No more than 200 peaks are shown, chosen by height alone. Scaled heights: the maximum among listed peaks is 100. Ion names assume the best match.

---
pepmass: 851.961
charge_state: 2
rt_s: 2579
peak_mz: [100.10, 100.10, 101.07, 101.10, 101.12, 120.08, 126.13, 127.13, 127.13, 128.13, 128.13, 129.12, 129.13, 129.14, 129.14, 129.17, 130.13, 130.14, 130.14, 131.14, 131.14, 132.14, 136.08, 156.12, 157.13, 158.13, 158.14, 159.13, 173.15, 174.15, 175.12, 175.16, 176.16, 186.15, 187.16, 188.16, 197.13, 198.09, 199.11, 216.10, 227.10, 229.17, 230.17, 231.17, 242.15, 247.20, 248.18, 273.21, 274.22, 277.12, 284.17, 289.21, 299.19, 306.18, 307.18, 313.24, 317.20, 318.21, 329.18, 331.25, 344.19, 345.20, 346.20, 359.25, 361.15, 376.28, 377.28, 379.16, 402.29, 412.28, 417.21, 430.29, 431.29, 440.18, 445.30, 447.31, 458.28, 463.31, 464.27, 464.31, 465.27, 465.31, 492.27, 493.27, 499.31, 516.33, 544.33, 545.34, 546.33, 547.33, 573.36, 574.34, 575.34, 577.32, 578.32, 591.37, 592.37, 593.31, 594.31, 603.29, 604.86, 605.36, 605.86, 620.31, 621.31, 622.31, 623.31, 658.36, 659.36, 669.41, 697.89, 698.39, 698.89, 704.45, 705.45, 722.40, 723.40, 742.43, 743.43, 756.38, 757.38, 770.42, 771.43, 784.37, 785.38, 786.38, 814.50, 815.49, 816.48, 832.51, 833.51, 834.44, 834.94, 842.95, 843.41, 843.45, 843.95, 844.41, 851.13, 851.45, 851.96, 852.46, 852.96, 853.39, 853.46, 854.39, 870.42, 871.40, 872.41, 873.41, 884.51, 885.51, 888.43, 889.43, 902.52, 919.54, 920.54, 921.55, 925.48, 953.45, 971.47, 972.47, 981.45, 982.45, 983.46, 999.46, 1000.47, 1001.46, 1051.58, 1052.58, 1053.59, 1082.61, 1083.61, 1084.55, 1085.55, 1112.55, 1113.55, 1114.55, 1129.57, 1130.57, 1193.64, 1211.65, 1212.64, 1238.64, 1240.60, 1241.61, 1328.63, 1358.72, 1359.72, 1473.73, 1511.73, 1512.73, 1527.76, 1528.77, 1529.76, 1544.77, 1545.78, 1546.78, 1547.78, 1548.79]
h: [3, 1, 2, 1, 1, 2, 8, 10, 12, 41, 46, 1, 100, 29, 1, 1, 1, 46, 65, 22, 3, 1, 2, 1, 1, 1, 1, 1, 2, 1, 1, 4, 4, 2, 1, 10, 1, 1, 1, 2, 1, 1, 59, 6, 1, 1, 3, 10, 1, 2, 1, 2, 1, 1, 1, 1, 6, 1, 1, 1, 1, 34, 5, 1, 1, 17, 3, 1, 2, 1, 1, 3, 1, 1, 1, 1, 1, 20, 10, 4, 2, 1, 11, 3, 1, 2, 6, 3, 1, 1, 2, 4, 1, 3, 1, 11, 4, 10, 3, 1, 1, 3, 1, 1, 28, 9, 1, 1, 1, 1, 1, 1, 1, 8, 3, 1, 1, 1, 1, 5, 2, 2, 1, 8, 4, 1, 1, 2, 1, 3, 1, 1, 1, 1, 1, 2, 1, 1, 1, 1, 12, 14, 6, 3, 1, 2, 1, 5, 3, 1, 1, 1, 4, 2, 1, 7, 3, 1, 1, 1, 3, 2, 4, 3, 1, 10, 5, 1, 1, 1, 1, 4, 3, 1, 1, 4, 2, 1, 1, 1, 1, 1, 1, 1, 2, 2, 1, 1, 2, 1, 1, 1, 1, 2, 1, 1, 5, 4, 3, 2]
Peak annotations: 376.28 = y1 +K[TMT6plex], 463.31 = y2 +S, 591.37 = y3 +Q, 704.45 = y4 +L, 832.51 = y5 +Q, 919.54 = y6 +S, 1082.61 = y7 +Y, 1211.65 = y8 +E, 1358.72 = y9 +F, 345.20 = b1 +[TMT6plex]-D, 492.27 = b2 +F, 621.31 = b3 +E, 784.37 = b4 +Y, 871.40 = b5 +S, 999.46 = b6 +Q, 1112.55 = b7 +L, 1240.60 = b8 +Q, 359.25 = y1-NH3, 445.30 = y2-H2O, 573.36 = y3-H2O, 574.34 = y3-NH3, 814.50 = y5-H2O, 815.49 = y5-NH3, 1193.64 = y8-H2O, 603.29 = b3-H2O, 981.45 = b6-H2O, 317.20 = a1, 464.27 = a2, 593.31 = a3, 756.38 = a4, 843.41 = a5, 971.47 = a6, 1084.55 = a7, 842.95 = p-H2O²⁺, 843.45 = p-NH3²⁺, 851.96 = p²⁺, 198.09 = int(SQ-H2O), 216.10 = int(SQ), 242.15 = int(QL), 277.12 = int(FE), 329.18 = int(SQL), 361.15 = int(YSQ-H2O), 379.16 = int(YSQ), 440.18 = int(FEY), 101.07 = imm(Q), 120.08 = imm(F), 136.08 = imm(Y), 230.17 = whole tag, 126.13 = reporter ion, 127.13 = reporter ion, 127.13 = reporter ion, 128.13 = reporter ion, 128.13 = reporter ion, 129.13 = reporter ion, 129.14 = reporter ion, 129.14 = reporter ion, 130.13 = reporter ion, 130.14 = reporter ion, 130.14 = reporter ion, 131.14 = reporter ion, 131.14 = reporter ion, 132.14 = reporter ion iso1, 231.17 = whole tag iso1, 318.21 = a1 iso1, 346.20 = b1 iso1, 377.28 = y1 iso1, 464.31 = y2 iso1, 465.27 = a2 iso1, 465.31 = y2 iso2, 493.27 = b2 iso1, 575.34 = y3-NH3 iso1, 592.37 = y3 iso1, 594.31 = a3 iso1, 622.31 = b3 iso1, 623.31 = b3 iso2, 705.45 = y4 iso1, 757.38 = a4 iso1, 785.38 = b4 iso1, 786.38 = b4 iso2, 816.48 = y5-NH3 iso1, 833.51 = y5 iso1, 843.95 = p-NH3²⁺ iso1, 844.41 = a5 iso1, 852.46 = p²⁺ iso1, 852.96 = p²⁺ iso2, 853.46 = p²⁺ iso3, 872.41 = b5 iso1, 873.41 = b5 iso2, 920.54 = y6 iso1, 921.55 = y6 iso2, 972.47 = a6 iso1, 982.45 = b6-H2O iso1, 983.46 = b6-H2O iso2, 1000.47 = b6 iso1, 1001.46 = b6 iso2, 1083.61 = y7 iso1, 1085.55 = a7 iso1, 1113.55 = b7 iso1, 1114.55 = b7 iso2, 1212.64 = y8 iso1, 1241.61 = b8 iso1, 1359.72 = y9 iso1
Assignment: [TMT6plex]-DFEYSQLQSK[TMT6plex]
Chance of being right: 99%
Chemical formula: C71[13C]8H121N15[15N]2O24 | Calculated mass: 1701.8979 Da | Explained intensity: 84% | Bond coverage: 9 of 9 | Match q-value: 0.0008 | Organism: Mus musculus | Measured neutral mass: 1701.907 Da | Stretches of unproven order: none

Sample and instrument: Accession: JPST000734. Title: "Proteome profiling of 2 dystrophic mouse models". The origin of the sample is Mus musculus. Experimental condition: strain: C57BL/6 background; material: tibialis anterior muscle; health: mixed: healthy and Duchenne muscular dystrophy models; time: 16 weeks of age; multiplexed genotypes: wild type, mdx, mdx52 (3 mice each); fraction: IEF fraction 36. The sample was digested using trypsin. These are HCD spectra acquired on Q Exactive.